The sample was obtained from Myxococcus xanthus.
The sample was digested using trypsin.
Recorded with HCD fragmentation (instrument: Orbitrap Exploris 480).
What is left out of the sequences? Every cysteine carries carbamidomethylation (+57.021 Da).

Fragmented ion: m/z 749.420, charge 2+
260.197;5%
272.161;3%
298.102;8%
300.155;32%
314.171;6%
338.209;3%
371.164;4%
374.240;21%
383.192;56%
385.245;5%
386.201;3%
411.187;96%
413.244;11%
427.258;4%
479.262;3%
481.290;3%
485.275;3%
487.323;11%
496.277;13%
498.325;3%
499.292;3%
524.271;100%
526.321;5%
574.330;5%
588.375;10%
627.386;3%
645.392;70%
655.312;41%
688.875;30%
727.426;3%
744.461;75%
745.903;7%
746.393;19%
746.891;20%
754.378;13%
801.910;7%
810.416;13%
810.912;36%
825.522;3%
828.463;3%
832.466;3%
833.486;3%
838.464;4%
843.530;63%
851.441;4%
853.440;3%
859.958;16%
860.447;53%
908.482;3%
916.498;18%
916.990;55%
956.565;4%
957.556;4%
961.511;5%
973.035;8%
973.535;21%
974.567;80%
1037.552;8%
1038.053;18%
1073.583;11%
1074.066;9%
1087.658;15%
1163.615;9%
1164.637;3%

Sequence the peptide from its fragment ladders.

Given a precursor m/z of 749.420 and a charge of 2+, the neutral mass equals 1496.825 Da.

y ladder as read from the C-terminus, with water plus a proton (19.018) as the base:
y2 260.197: +241.179 = possibly K + L/I
y3 374.240: +114.043 = N
y4 487.323: +113.083 = L/I
y5 588.375: +101.052 = T
y6 645.392: +57.017 = G
y7 744.461: +99.069 = V
y8 843.530: +99.069 = V
y9 974.567: +131.037 = M
y10 1087.658: +113.091 = L/I
Intact peptide (MH+) less the final y ion: 410.17 = an unread stretch

b ladder, starting at 1.007 for a proton, read from the N-terminus:
b(n) 298.102: +297.095 = possibly C(+57.02) + H
b(n) 411.187: +113.085 = L/I
b(n) 524.271: +113.084 = L/I
b(n) 655.312: +131.041 = M
b(n) 754.378: +99.066 = V
b(n) 853.440: +99.062 = V

The steps fix [297.095]LLMVVGTLN[241.179], where a mass stands for residues that they leave open. I and L are not distinguished.

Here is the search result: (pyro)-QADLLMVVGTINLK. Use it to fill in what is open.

297.095: (pyro)-QAD, 297.096 by calculation
241.179: LK, 241.179 by calculation
Total: 1496.827 Da calculated, 1496.825 Da from the precursor.

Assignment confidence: confident
Marked peaks: 260.197 y2, 272.161 int GTI, 298.102 b3, 300.155 int ADL, 374.240 y3, 383.192 a4, 386.201 int GTIN, 411.187 b4, 487.323 y4, 496.277 a5, 524.271 b5, 588.375 y5, 627.386 y6-H2O, 645.392 y6, 655.312 b6, 727.426 y7-NH3, 744.461 y7, 754.378 b7, 825.522 y8-H2O, 843.530 y8, 853.440 b8, 956.565 y9-H2O, 974.567 y9, 1087.658 y10